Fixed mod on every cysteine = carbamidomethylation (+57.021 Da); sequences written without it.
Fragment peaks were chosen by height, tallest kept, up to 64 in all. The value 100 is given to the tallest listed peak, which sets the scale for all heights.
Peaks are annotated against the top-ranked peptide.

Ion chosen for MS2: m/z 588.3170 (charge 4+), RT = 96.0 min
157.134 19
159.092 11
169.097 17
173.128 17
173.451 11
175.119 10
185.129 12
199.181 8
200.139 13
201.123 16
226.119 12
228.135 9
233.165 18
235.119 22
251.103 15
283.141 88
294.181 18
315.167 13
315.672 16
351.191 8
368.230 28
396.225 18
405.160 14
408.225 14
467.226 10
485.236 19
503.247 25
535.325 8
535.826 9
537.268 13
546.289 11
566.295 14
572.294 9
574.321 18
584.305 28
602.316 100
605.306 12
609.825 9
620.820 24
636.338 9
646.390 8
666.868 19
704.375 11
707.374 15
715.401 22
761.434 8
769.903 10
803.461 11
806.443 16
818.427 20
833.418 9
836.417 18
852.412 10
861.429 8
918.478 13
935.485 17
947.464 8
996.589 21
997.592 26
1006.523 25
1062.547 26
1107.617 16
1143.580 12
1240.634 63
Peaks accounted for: [(294.181, "y2+"), (408.225, "y3+"), (537.268, "y4+"), (636.338, "y5+"), (707.374, "y6+"), (836.417, "y7+"), (935.485, "y8+"), (1006.523, "y9+"), (1143.580, "y10+"), (572.294, "y10++"), (1240.634, "y11+"), (620.820, "y11++"), (769.903, "y14++"), (818.427, "y15++"), (315.167, "b3+"), (503.247, "b5+"), (602.316, "b6+"), (715.401, "b7+"), (169.097, "b2-NH3+"), (485.236, "b5-H2O+"), (584.305, "b6-H2O+"), (574.321, "a6+"), (173.128, "internal TV-CO"), (200.139, "internal NI-CO"), (201.123, "internal TV"), (228.135, "internal NI"), (235.119, "internal PH"), (283.141, "internal PAN"), (396.225, "internal LPAN"), (605.306, "internal PHAVEA")]
Sequences that fit:
- KGESTVLPANIPHAVEAVENFK (prob. 99%)
PTMs: none | Formula: C105H168N28O33 | Monoisotopic mass: 2349.2329 Da | Share of listed intensity explained: 61% | Bond coverage: 15 of 21 | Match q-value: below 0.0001 | Taxon: Fusobacterium nucleatum | Measured neutral mass: 2349.239 Da | Stretches of unproven order: K1-E3, S4-T5, A9-I11, F21-K22

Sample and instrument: Sample organism: Fusobacterium nucleatum subsp. nucleatum ATCC 23726. Sample details: strain: ATCC 23726; material: cells; genome: NZ_CP028109.1. The digestion used trypsin. Fragmentation was carried out by HCD, with Orbitrap Fusion as the instrument.